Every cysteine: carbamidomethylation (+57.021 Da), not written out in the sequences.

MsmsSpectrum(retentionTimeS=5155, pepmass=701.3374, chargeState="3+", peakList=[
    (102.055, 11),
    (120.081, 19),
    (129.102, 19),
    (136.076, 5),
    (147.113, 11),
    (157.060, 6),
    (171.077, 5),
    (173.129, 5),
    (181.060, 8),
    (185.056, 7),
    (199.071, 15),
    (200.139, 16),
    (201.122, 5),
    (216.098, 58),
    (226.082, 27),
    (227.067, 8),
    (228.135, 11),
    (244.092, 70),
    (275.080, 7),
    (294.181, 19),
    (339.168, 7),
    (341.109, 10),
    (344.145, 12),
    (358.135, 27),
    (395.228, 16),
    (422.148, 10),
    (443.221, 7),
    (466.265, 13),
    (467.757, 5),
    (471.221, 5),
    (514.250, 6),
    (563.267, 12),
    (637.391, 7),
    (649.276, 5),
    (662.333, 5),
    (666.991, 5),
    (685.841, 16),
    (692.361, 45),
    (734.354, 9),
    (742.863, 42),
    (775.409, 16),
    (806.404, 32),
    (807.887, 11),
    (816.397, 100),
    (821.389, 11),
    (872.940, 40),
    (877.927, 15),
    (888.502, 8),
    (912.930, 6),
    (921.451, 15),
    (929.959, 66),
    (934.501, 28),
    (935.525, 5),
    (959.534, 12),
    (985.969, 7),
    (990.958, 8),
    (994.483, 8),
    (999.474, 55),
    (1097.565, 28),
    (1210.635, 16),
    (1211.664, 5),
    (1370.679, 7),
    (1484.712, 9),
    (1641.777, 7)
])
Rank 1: NENIFNCLYKNPEATFK, confident
Elemental formula: C94H140N24O29S
Intensity explained: 77%
Bond coverage: 15 of 16
From protein: S-acyl fatty acid synthase thioesterase, medium chain (OLAH, Q9NV23)
Residues: 12-28
Peak labels: immonium E at 102.055 | immonium F at 120.081 | y1-H2O at 129.102 | immonium Y at 136.076 | y1 at 147.113 | int. NI-CO at 200.139 | a2 at 216.098 | b2-H2O at 226.082 | b2-NH3 at 227.067 | int. NI at 228.135 | b2 at 244.092 | int. NC at 275.080 | y2 at 294.181 | b3-NH3 at 341.109 | b3 at 358.135 | y3 at 395.228 | int. FNC at 422.148 | a4 at 443.221 | y4 at 466.265 | y8 2+ at 467.757 | b4 at 471.221 | y11 2+ at 685.841 | y6 at 692.361 | y12-NH3 2+ at 734.354 | y12 2+ at 742.863 | y7 at 806.404 | y13-NH3 2+ at 807.887 | y13 2+ at 816.397 | y14 2+ at 872.940 | y15-NH3 2+ at 921.451 | y15 2+ at 929.959 | y8 at 934.501 | y16-NH3 2+ at 985.969 | y16 2+ at 994.483 | y9 at 1097.565 | y10 at 1210.635 | y11 at 1370.679 | y12 at 1484.712

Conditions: Origin (species): Homo sapiens. The peptides come from proteins digested with trypsin. These are HCD spectra.